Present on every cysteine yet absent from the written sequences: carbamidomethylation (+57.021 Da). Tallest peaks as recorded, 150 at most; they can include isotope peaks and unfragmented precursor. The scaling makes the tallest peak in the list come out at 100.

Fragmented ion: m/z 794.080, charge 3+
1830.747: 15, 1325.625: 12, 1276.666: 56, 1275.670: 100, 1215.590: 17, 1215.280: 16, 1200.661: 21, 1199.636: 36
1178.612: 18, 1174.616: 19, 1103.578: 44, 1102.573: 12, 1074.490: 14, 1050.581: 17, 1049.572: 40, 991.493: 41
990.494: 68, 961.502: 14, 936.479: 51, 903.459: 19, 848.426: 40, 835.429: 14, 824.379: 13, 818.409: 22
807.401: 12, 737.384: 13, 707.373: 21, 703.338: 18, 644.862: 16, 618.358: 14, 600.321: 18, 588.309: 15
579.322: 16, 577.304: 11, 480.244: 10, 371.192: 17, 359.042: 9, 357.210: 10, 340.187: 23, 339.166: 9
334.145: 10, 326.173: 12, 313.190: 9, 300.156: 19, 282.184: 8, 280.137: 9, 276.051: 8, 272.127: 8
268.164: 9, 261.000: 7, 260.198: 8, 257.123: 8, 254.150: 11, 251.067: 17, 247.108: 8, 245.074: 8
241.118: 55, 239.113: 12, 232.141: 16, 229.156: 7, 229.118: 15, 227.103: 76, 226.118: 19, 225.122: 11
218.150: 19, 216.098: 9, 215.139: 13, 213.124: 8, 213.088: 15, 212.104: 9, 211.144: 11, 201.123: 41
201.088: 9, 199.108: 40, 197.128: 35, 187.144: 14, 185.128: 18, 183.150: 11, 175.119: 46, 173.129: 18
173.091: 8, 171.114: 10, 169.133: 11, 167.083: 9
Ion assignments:
  218.150 y2 +AK
  480.244 y4 +FD
  579.322 y5 +V
  707.373 y6 +Q
  835.429 y7 +Q
  936.479 y8 +T
  1049.572 y9 +L
  1178.612 y10 +E
  1275.670 y11 +P
  201.123 y2-NH3
  818.409 y7-NH3
  326.173 VPE internal
  340.187 PEL internal
  1050.581 y9 iso1
  1276.666 y11 iso1
Peptide call: GSQ(+0.98)QYRALTVPELTQQVFDAK (confidence 45%) / GSQQ(+0.98)YRALTVPELTQQVFDAK (confidence 30%) / GSQQYRALTVPELTQQVFDAK selected as M+1 (confidence 10%)
Organism: Homo sapiens; Neutral mass: 2379.218 Da

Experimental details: The specimen is from Homo sapiens. Conditions of this sample: material: colon mucosa biopsy; clinical group: rheumatoid arthritis, gastrointestinal healthy; method: label-free LC-MS/MS, Q Exactive Plus, positive DDA. Cleavage enzyme: trypsin. Ion dissociation was performed by HCD.